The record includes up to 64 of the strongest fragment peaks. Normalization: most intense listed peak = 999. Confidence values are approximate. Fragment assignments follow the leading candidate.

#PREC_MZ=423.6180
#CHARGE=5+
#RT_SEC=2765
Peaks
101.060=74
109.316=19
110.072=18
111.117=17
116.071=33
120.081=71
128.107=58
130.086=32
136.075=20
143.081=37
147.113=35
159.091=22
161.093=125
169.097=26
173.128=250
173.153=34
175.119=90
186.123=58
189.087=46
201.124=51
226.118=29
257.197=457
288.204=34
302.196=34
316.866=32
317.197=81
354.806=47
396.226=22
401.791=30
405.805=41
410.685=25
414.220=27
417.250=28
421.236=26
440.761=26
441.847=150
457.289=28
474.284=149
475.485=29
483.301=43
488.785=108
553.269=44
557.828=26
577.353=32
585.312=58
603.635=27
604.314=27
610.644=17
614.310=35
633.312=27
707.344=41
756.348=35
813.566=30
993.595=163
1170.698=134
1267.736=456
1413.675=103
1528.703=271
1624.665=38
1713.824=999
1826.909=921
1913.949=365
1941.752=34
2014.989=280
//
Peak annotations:
147.113,y(1)
614.310,y(9)(2+)
1413.675,y(10)
707.344,y(10)(2+)
1528.703,y(11)
1713.824,y(13)
1826.909,y(14)
1913.949,y(15)
2014.989,y(16)
201.124,b(2)
130.086,y(1)-NH3
410.685,y(6)-NH3(2+)
756.348,y(11)-NH3(2+)
173.128,a(2)
161.093,internal TS-CO
186.123,internal GK
189.087,internal TS
110.072,immonium H
159.091,immonium W
Top hit: VTSLGKDWHRPC(cam)LKC(cam)EK
Estimated probability: 0.99
Monoisotopic mass: 2113.0561 Da
Mass error: -1.2 ppm
Matched intensity: 55%
Bond coverage: 8 of 16
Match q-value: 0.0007
Protein match: Cysteine-rich protein 1 (Crip1, P63254)
Position in protein: 17-33
Residues whose order the peaks leave open: G5-K6, H9-E16

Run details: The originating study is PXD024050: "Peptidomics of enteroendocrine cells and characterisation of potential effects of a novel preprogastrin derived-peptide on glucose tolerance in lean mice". The sample derives from Mus musculus. Enzyme: none (no digestion step). Data were collected on Q Exactive.